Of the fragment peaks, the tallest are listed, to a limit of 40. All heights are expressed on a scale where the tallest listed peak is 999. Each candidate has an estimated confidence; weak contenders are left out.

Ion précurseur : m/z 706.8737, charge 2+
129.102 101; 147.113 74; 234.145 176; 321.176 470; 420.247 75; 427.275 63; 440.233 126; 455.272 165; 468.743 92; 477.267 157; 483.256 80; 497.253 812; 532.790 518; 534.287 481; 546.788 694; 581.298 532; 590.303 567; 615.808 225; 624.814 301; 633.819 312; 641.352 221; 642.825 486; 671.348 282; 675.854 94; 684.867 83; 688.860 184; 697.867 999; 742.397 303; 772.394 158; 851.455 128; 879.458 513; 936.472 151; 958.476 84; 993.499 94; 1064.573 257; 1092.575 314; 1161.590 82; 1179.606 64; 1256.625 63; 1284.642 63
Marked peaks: 147.113 -> y1, 234.145 -> y2, 321.176 -> y3, 420.247 -> y4, 477.267 -> y5, 534.287 -> y6, 671.348 -> y7, 772.394 -> y8, 958.476 -> y9, 455.272 -> b4, 641.352 -> b5, 742.397 -> b6, 879.458 -> b7, 440.233 -> b7^2, 936.472 -> b8, 468.743 -> b8^2, 993.499 -> b9, 497.253 -> b9^2, 1092.575 -> b10, 546.788 -> b10^2, 1179.606 -> b11, 590.303 -> b11^2, 633.819 -> b12^2, 129.102 -> y1-18, 1161.590 -> b11-18, 581.298 -> b11-18^2, 624.814 -> b12-18^2, 427.275 -> a4, 1064.573 -> a10, 697.867 -> precursor-18^2
Rank 1: RAQVWTHGGVSSK
How sure: 0.99
Alternatives: n/a
Mods: none
Chemical formula: C61H97N21O18
Calculated monoisotopic mass: 1411.7320 Da
Precursor mass error: +0.6 ppm
Matched intensity: 82%
Protein's organism: Akkermansia muciniphila
Measured neutral mass: 1411.733 Da
Residues the ladder does not order: R1-V4

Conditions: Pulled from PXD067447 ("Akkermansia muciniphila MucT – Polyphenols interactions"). Material from Akkermansia muciniphila ATCC BAA-835 was analysed. Conditions of this sample: strain: MucT (ATCC BAA-835); material: cells; medium: basal medium; treatment: vehicle control; time: 21 h. The protein sample was treated with trypsin for digestion. Instrument and fragmentation method: Orbitrap Exploris 480, HCD.